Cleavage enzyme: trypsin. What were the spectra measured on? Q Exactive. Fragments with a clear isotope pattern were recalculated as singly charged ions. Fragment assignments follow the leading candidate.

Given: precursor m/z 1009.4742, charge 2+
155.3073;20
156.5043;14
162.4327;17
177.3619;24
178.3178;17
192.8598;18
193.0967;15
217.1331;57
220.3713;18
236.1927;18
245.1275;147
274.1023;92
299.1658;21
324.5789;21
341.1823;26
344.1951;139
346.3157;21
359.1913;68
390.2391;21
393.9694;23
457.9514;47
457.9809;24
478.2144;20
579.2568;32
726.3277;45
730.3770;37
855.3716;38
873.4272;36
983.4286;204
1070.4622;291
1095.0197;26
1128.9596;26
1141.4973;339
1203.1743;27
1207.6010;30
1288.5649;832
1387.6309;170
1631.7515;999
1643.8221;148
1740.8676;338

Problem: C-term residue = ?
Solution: Residue: lysine (K).

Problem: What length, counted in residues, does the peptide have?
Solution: 19 residues.

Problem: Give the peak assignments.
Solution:
mz,ion
478.2144,y4
579.2568,y5
726.3277,y6
855.3716,y7
983.4286,y9
1070.4622,y10
1141.4973,y11
1288.5649,y12
1387.6309,y13
1631.7515,y15
274.1023,b3
730.3770,b7
217.1331,int(PF-CO)
245.1275,int(PF)
344.1951,int(PFV)

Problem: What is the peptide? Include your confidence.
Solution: ESGLPFVFASGAEFTDSEK
Confidence: 0.99